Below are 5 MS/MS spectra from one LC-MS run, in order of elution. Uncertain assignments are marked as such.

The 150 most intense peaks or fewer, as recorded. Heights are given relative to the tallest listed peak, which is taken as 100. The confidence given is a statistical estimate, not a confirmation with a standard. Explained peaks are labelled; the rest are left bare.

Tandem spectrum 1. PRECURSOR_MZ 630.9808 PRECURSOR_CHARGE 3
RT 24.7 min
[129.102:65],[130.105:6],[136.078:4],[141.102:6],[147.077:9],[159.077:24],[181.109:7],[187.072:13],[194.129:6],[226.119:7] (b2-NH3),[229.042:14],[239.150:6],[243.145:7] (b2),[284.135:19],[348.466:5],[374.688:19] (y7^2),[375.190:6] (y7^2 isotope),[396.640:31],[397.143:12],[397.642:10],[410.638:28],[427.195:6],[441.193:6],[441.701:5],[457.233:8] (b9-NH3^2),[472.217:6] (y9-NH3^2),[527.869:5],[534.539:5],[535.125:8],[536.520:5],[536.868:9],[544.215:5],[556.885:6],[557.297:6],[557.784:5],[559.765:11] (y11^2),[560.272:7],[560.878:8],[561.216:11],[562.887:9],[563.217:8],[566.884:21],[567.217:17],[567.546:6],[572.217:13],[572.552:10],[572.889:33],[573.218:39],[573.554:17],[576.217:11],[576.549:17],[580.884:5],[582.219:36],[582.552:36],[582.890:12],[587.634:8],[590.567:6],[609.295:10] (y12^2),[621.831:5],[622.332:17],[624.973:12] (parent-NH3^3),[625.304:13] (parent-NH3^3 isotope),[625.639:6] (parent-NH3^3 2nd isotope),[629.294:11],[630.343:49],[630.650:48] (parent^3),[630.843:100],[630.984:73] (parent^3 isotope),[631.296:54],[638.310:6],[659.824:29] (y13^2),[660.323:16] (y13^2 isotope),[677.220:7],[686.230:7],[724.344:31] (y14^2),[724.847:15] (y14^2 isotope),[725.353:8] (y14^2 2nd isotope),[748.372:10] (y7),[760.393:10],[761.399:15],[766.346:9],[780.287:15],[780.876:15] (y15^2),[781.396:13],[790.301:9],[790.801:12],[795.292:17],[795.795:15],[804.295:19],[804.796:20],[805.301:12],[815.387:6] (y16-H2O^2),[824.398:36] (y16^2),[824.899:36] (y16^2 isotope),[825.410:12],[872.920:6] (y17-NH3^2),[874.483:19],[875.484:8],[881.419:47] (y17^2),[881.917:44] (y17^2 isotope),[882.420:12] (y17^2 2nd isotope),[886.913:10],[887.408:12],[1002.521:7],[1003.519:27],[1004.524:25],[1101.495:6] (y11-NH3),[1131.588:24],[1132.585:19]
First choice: KNSLETVGTPDSGRGRSE via the M+1 peak, highly likely, 90%

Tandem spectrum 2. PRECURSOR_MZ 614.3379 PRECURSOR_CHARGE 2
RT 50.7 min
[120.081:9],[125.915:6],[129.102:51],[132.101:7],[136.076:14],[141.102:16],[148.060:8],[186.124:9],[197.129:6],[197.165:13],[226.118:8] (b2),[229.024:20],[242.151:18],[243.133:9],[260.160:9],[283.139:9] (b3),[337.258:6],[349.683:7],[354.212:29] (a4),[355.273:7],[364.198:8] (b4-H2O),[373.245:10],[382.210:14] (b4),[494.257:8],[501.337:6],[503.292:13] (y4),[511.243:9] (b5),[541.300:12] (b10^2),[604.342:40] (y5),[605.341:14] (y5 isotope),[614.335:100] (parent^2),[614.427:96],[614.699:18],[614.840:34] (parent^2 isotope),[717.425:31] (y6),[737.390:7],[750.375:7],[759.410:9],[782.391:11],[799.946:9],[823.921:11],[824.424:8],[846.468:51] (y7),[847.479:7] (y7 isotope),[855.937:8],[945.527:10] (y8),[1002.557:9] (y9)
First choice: KN[Ammonia-loss]GVELTSLRQ, more likely than not, 70%; alternatively something unlisted, less likely, 30%

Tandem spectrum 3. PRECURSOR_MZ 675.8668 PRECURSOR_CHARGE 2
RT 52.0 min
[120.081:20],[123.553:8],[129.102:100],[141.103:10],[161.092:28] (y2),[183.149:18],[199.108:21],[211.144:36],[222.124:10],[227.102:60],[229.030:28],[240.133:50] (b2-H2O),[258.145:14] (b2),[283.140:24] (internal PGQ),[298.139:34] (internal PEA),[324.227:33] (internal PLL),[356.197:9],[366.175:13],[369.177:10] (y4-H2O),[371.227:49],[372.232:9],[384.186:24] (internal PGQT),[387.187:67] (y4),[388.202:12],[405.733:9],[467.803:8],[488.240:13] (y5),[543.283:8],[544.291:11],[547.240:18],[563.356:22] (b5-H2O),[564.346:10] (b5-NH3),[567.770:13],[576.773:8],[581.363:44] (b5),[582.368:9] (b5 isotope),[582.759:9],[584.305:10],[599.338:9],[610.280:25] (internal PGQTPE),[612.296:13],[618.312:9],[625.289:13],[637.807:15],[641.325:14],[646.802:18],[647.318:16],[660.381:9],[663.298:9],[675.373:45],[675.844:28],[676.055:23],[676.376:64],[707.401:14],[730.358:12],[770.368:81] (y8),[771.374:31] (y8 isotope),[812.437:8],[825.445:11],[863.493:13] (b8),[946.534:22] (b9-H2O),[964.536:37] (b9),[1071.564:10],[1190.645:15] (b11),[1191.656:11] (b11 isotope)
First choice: EKPLLPGQTPEAA, highly likely, 90%

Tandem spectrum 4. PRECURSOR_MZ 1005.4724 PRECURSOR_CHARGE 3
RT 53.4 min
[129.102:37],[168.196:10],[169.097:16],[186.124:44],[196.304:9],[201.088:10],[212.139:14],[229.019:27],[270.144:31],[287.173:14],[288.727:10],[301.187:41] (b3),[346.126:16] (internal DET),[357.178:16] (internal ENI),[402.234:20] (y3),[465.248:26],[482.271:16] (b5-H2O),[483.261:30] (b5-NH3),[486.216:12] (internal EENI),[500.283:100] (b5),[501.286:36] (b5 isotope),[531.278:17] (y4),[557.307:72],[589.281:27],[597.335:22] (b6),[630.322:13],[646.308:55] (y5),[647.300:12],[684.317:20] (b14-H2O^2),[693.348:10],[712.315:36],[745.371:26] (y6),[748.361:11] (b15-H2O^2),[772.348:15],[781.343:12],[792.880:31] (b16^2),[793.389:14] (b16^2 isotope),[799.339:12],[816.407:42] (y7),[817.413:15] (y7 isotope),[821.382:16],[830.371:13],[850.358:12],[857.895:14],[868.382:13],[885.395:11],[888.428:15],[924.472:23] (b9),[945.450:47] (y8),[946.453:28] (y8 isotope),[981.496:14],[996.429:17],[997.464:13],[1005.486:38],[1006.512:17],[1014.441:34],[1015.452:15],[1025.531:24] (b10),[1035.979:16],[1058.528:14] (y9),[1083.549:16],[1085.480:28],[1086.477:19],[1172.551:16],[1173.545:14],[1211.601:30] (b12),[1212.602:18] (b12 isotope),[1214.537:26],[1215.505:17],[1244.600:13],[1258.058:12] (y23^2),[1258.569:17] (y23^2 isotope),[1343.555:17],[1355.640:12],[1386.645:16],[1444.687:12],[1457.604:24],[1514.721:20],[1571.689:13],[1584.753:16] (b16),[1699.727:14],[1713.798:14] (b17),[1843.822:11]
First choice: KATAQPPTETGESSQAEENIEAVDETK[Carbamidomethyl]P, more likely than not, 70%; alternatively something unlisted, less likely, 30%

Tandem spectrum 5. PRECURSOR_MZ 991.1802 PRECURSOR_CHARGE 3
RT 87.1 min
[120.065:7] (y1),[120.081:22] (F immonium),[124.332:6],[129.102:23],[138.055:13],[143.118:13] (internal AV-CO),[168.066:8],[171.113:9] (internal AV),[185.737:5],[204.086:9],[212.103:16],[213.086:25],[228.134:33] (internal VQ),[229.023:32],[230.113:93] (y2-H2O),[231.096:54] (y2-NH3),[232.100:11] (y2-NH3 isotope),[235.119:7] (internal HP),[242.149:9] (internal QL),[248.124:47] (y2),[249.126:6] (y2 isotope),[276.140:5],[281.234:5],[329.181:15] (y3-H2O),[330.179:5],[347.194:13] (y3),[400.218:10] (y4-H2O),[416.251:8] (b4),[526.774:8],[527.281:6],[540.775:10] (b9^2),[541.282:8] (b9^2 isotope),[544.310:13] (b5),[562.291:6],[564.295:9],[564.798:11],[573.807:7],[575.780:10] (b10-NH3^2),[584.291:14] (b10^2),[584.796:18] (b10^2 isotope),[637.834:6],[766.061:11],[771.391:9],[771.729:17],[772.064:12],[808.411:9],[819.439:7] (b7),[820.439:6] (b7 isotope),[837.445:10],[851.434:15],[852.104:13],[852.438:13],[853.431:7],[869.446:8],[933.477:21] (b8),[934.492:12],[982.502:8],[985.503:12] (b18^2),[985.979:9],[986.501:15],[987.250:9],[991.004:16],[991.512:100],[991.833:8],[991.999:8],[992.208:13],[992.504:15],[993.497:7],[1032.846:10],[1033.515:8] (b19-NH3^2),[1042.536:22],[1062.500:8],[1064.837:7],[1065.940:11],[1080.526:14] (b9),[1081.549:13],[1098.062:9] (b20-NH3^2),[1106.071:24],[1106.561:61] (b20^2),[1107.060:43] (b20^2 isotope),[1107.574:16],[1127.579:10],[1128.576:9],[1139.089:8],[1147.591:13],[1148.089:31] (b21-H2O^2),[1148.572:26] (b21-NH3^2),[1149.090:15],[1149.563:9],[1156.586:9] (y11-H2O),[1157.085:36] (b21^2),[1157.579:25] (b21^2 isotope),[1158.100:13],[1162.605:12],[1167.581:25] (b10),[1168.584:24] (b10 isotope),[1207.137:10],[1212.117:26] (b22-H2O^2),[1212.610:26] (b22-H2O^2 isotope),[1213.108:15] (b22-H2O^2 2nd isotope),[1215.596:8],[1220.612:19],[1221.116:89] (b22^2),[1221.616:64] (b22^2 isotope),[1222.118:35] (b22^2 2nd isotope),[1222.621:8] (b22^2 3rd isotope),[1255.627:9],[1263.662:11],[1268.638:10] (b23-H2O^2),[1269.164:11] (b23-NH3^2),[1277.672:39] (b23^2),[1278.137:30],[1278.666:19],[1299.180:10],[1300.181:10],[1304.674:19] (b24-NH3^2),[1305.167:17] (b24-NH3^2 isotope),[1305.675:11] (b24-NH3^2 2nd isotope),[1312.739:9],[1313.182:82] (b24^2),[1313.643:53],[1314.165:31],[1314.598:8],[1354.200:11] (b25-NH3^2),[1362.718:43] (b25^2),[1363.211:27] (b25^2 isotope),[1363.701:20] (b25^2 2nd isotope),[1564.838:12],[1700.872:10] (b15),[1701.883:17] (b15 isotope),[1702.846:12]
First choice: KTSVQFQNFSPTVVHPGDLQ[Deamidated]TQLAVQT, less likely, 30%; alternatively something unlisted, more likely than not, 70%

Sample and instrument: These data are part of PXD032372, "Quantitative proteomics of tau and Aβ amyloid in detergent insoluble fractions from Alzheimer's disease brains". The sample derives from Homo sapiens. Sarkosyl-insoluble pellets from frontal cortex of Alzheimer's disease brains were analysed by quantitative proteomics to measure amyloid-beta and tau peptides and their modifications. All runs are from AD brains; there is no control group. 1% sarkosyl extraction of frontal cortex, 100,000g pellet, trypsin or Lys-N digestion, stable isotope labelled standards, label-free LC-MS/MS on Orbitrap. The peptides come from proteins digested with Lys-N. The measurements used Orbitrap Eclipse as the mass spectrometer and HCD for fragmentation.